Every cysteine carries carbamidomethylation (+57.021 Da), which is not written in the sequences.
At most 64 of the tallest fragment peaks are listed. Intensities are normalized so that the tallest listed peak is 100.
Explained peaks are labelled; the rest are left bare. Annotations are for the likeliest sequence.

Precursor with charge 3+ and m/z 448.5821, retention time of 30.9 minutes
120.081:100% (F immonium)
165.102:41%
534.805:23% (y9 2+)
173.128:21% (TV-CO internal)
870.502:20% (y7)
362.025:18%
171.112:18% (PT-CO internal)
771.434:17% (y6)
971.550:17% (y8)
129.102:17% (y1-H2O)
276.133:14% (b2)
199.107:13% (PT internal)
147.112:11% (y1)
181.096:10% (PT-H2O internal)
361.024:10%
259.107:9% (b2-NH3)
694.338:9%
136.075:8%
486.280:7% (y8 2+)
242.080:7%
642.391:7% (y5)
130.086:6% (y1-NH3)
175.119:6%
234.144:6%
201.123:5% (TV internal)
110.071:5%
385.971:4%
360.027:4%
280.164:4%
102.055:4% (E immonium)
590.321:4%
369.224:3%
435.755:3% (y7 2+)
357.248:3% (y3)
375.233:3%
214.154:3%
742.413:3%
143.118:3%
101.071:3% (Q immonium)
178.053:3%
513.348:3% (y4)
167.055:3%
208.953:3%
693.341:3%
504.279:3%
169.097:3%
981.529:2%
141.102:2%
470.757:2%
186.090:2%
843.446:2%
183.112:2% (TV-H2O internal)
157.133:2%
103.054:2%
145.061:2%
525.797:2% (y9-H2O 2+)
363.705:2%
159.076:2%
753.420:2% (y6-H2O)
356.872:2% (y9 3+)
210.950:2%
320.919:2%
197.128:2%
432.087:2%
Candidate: FQPTVEERPLK
Assignment confidence: near certain, 99%
Could also be: none close
Mods: none
Elemental formula: C61H98N16O18
Calculated monoisotopic mass: 1342.7245 Da
Intensity explained: 64%
Cleavages seen: 8 of 10
Precursor neutral mass: 1342.724 Da

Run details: Organism(s): Homo sapiens. Conditions of this sample: material: ejaculated spermatozoa. Peptides were generated by digestion with trypsin. Ion dissociation was performed by HCD.